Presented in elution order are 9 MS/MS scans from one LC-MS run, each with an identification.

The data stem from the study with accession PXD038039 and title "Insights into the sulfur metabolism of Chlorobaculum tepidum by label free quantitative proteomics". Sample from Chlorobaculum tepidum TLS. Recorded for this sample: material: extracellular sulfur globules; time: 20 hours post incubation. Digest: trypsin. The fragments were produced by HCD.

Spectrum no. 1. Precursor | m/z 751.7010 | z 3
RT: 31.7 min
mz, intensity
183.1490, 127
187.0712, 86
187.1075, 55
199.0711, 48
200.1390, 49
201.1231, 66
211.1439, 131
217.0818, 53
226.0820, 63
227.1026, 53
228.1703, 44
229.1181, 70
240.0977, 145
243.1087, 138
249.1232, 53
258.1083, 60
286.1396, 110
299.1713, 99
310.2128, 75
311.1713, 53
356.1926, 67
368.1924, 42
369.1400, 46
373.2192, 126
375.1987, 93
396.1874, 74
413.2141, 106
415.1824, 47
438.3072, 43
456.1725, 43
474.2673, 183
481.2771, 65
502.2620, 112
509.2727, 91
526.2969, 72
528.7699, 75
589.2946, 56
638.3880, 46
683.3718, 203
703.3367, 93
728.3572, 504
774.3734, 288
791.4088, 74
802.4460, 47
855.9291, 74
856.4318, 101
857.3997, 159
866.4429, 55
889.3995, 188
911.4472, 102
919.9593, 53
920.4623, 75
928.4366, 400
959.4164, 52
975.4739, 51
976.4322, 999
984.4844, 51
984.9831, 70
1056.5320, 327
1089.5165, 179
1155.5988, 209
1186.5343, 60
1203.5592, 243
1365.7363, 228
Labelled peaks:
  373.2192 y3
  502.2620 y4
  728.3572 y6
  857.3997 y7
  928.4366 y8
  1056.5320 y9
  528.7699 y9++
  1155.5988 y10
  1365.7363 y12
  683.3718 y12++
  791.4088 y14++
  855.9291 y15++
  919.9593 y16++
  984.4844 y17++
  187.0712 b2
  286.1396 b3
  415.1824 b4
  356.1926 y3-NH3
  911.4472 y16-NH3++
  975.4739 y17-H2O++
  310.2128 int(PIV)
  438.3072 int(PIVK)
  638.3880 int(PIVKAE)
  856.4318 y15++ 13C
  920.4623 y16++ 13C
  984.9831 y17++ 13C
Top candidate: ADVEQESEPIVKAEPEEPTR
P(correct): 99%
Other candidates: none
Elemental formula: C95H153N25O38
Calculated monoisotopic mass: 2252.0808 Da
Precursor error: +0.1 ppm
Explained intensity: 44%
Cleavages seen: 13 of 19
Species: Chlorobaculum tepidum
Observed mass: 2252.081 Da
Probable second peptide in the scan: GLQNISDANDVAER [z=2] - b3 299.1713, y3 375.1987, b4 413.2141, y4 474.2673, b5 526.2969, y5 589.2946, y6 703.3367, y7 774.3734, y8 889.3995, y9 976.4322, y10 1089.5165, y11 1203.5592

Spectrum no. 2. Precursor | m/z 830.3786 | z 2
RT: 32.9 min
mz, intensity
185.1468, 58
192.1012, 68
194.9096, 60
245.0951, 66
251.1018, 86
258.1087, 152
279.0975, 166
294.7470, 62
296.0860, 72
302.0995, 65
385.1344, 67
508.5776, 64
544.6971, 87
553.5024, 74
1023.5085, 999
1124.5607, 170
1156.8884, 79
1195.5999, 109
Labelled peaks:
  1023.5085 y9
  1124.5607 y10
  1195.5999 y11
  279.0975 b2
  251.1018 a2
  258.1087 int(ADA)
  302.0995 int(DAD)
Top candidate: YDADATPSYGTETLR
P(correct): 90%
Other candidates: none
Elemental formula: C71H106N18O28
Calculated monoisotopic mass: 1658.7424 Da
Precursor error: +0.2 ppm
Explained intensity: 70%
Cleavages seen: 4 of 14
Species: Chlorobaculum tepidum
Observed mass: 1658.743 Da

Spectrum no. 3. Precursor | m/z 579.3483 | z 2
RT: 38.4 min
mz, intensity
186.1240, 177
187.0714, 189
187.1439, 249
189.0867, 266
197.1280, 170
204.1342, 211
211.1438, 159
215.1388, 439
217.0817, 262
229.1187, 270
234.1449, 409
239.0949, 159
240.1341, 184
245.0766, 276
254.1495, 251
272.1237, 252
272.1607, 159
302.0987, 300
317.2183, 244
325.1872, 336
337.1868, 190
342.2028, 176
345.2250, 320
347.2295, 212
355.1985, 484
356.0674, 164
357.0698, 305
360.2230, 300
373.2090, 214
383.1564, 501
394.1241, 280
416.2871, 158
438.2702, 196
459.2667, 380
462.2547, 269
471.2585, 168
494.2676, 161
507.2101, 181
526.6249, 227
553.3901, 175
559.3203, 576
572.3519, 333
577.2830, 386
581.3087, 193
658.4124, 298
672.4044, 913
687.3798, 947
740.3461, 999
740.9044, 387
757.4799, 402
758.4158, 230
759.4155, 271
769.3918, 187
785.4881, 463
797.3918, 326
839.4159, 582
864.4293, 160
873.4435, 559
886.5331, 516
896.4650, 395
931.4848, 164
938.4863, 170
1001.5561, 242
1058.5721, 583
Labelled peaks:
  204.1342 y2
  360.2230 y4
  559.3203 y6
  672.4044 y7
  785.4881 y8
  886.5331 y9
  272.1607 b3
  373.2090 b4
  186.1240 y2-H2O
  471.2585 y5-NH3
  254.1495 b3-H2O
  355.1985 b4-H2O
Top candidate: GTITIIAQGVGK
P(correct): 99%
Other candidates: none
Elemental formula: C51H92N14O16
Calculated monoisotopic mass: 1156.6816 Da
Precursor error: +0.4 ppm
Explained intensity: 22%
Cleavages seen: 6 of 11
Species: Chlorobaculum tepidum
Observed mass: 1156.682 Da

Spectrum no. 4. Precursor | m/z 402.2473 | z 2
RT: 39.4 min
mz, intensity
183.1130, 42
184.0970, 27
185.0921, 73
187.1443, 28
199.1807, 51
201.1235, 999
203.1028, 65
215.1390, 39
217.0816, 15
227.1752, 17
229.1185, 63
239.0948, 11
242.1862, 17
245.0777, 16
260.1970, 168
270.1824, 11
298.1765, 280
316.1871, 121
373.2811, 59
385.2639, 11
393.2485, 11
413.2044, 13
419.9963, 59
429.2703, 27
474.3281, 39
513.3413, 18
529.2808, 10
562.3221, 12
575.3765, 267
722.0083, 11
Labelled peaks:
  260.1970 y2
  373.2811 y3
  474.3281 y4
  575.3765 y5
  229.1185 b2
  242.1862 y2-H2O
  413.2044 b4-H2O
  201.1235 a2
  185.0921 int(TT-H2O)
  187.1443 int(IT-CO)
  199.1807 int(LI-CO)
  203.1028 int(TT)
  215.1390 int(IT)
  227.1752 int(LI)
  298.1765 int(ITT-H2O)
  316.1871 int(ITT)
  429.2703 int(ITTL)
Top candidate: DITTLIK
P(correct): 95%
Other candidates: none
Elemental formula: C36H66N8O12
Calculated monoisotopic mass: 802.4800 Da
Precursor error: +0.0 ppm
Explained intensity: 90%
Cleavages seen: 4 of 6
Species: Chlorobaculum tepidum
Observed mass: 802.480 Da

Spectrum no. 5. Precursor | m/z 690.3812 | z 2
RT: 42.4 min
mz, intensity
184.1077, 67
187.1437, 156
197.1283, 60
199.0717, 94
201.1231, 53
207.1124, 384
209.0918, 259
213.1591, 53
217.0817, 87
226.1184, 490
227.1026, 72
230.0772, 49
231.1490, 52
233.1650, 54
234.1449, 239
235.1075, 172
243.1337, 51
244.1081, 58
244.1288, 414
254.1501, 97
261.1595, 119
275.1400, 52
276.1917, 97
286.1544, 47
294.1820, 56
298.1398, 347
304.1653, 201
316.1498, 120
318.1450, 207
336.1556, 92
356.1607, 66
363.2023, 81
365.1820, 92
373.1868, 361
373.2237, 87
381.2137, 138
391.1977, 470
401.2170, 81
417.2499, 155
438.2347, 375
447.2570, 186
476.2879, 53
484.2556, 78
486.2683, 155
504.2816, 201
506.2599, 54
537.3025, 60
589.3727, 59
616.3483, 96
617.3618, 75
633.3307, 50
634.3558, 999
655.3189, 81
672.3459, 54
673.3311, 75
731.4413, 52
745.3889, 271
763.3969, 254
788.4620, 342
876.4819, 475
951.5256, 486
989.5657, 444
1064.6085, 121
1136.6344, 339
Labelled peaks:
  234.1449 y2
  381.2137 y3
  438.2347 y4
  537.3025 y5
  634.3558 y6
  763.3969 y7
  876.4819 y8
  989.5657 y9
  1136.6344 y10
  244.1288 b2
  391.1977 b3
  504.2816 b4
  617.3618 b5
  616.3483 y6-H2O
  745.3889 y7-H2O
  226.1184 b2-H2O
  227.1026 b2-NH3
  373.1868 b3-H2O
  486.2683 b4-H2O
  363.2023 a3
  476.2879 a4
  589.3727 a5
  197.1283 int(PV)
  207.1124 int(FS-CO)
  233.1650 int(FL-CO)
  235.1075 int(FS)
  243.1337 int(IE)
  254.1501 int(PVG)
  261.1595 int(FL)
  304.1653 int(VGF)
  401.2170 int(PVGF)
Top candidate: DKFLIEPVGFSK
P(correct): 99%
Other candidates: none
Elemental formula: C66H102N14O18
Calculated monoisotopic mass: 1378.7497 Da
Precursor error: -1.3 ppm
Explained intensity: 65%
Cleavages seen: 9 of 11
Species: Chlorobaculum tepidum
Observed mass: 1378.748 Da

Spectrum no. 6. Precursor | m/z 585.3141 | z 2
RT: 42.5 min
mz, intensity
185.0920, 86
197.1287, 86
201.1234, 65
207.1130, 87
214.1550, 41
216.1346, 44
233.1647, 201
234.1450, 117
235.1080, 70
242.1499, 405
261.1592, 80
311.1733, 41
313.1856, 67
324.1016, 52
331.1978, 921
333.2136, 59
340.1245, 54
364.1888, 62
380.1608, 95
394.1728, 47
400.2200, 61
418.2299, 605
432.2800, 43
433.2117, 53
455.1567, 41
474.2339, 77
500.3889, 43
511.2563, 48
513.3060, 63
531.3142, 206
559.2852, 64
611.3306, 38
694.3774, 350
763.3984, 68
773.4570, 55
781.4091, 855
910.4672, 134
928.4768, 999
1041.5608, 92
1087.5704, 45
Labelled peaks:
  234.1450 y2
  331.1978 y3
  418.2299 y4
  531.3142 y5
  694.3774 y6
  781.4091 y7
  928.4768 y8
  1041.5608 y9
  242.1499 b3
  216.1346 y2-H2O
  313.1856 y3-H2O
  400.2200 y4-H2O
  513.3060 y5-H2O
  763.3984 y7-H2O
  910.4672 y8-H2O
  214.1550 a3
  185.0920 int(SP)
  201.1234 int(LS)
  207.1130 int(FS-CO)
  233.1647 int(IF-CO)
  235.1080 int(FS)
  261.1592 int(IF)
  364.1888 int(SYL)
  511.2563 int(IFSY)
Top candidate: GAIFSYLSPSK
P(correct): 99%
Other candidates: none
Elemental formula: C55H84N12O16
Calculated monoisotopic mass: 1168.6128 Da
Precursor error: +0.7 ppm
Explained intensity: 86%
Cleavages seen: 8 of 10
Species: Chlorobaculum tepidum
Observed mass: 1168.614 Da

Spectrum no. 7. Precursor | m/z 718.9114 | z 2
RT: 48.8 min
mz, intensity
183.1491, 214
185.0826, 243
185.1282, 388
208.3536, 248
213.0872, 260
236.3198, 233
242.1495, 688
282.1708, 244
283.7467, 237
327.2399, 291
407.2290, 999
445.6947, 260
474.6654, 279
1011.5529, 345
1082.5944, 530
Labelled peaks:
  407.2290 y3
  1011.5529 y9
  1082.5944 y10
  185.1282 b2
  242.1495 b3
Top candidate: ALGIAGFSVTIPYK
P(correct): 90%
Other candidates: none
Elemental formula: C69H109N15O18
Calculated monoisotopic mass: 1435.8075 Da
Precursor error: +0.5 ppm
Explained intensity: 54%
Cleavages seen: 5 of 13
Species: Chlorobaculum tepidum
Observed mass: 1435.808 Da

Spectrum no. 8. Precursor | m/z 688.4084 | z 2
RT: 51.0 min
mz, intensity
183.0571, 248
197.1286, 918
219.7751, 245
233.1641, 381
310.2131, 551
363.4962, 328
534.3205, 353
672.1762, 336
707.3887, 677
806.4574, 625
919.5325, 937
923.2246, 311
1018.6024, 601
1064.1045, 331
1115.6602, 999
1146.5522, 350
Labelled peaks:
  707.3887 y6
  806.4574 y7
  919.5325 y8
  1018.6024 y9
  1115.6602 y10
  233.1641 a2
  197.1286 int(PV)
  310.2131 int(IPV)
Top candidate: FIPVLVQLYGAR
P(correct): 90%
Other candidates: none
Elemental formula: C67H106N16O15
Calculated monoisotopic mass: 1374.8024 Da
Precursor error: -0.1 ppm
Explained intensity: 69%
Cleavages seen: 5 of 11
Species: Chlorobaculum tepidum
Observed mass: 1374.802 Da

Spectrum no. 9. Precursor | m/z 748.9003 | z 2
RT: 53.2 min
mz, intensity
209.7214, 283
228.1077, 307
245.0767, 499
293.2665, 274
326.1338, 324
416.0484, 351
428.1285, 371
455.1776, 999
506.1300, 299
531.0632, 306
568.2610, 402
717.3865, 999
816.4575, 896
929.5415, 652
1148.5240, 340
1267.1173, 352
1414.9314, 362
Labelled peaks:
  717.3865 y6
  816.4575 y7
  929.5415 y8
  326.1338 b3
  455.1776 b4
  568.2610 b5
  245.0767 int(DE)
Top candidate: (pyro)-QVDELLVTAEQLR
P(correct): 90%
Other candidates: none
Elemental formula: C65H109N17O23
Calculated monoisotopic mass: 1495.7882 Da
Precursor error: -1.5 ppm
Explained intensity: 60%
Cleavages seen: 5 of 12
Species: Chlorobaculum tepidum
Observed mass: 1495.786 Da